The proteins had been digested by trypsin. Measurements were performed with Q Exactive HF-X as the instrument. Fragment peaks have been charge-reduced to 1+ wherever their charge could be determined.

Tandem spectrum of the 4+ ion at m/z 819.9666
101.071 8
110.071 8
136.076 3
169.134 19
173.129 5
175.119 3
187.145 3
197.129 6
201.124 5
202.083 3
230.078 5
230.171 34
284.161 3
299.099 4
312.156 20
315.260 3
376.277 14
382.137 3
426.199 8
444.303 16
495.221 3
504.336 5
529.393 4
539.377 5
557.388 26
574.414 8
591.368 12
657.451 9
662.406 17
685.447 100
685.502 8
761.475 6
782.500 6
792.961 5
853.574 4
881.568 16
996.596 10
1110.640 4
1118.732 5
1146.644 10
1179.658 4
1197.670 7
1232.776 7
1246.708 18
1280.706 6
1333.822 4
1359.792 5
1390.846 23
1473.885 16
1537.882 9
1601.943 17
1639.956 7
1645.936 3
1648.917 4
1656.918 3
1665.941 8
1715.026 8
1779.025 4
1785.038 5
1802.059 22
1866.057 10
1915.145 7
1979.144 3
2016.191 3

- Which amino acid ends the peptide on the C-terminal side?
  Lysine, written K.

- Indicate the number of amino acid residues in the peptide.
  24 residues long.

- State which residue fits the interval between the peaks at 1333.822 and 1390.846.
  The observed gap, 57.024, agrees with the residue mass of glycine (G), 57.021.

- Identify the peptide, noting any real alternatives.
  [TMT6plex]-LTLQPVDNSTISLQM[Oxidation]GTNK[TMT6plex]VASQK[TMT6plex]
Probability: 0.99

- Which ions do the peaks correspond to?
  101.071 [immonium Q], 169.134 [PV-CO internal], 173.129 [IS-CO internal], 197.129 [PV internal], 201.124 [IS internal], 202.083 [NS internal], 230.078 [DN internal], 230.171 [whole tag], 312.156 [PVD internal], 315.260 [a1], 376.277 [y1], 426.199 [PVDN internal], 444.303 [b2], 504.336 [y2], 529.393 [a3], 539.377 [b3-H2O], 557.388 [b3], 591.368 [y3], 657.451 [a4], 662.406 [y4], 685.447 [b4], 761.475 [y5], 782.500 [b5], 853.574 [a6], 881.568 [b6], 996.596 [b7], 1110.640 [b8], 1118.732 [y6], 1179.658 [b9-H2O], 1197.670 [b9], 1232.776 [y7], 1280.706 [b10-H2O], 1333.822 [y8], 1390.846 [y9], 1473.885 [y10-CH4SO], 1537.882 [y10], 1601.943 [y11-CH4SO], 1648.917 [y11-NH3], 1665.941 [y11], 1715.026 [y12-CH4SO], 1779.025 [y12], 1802.059 [y13-CH4SO], 1866.057 [y13], 1915.145 [y14-CH4SO], 1979.144 [y14], 2016.191 [y15-CH4SO]

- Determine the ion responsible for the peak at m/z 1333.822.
  At m/z 1333.822 the ion is y8, which denotes the last 8 residues (TNKVASQK), charge 1+.

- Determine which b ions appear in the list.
  b2, b3, b4, b5, b6, b7, b8 and b9.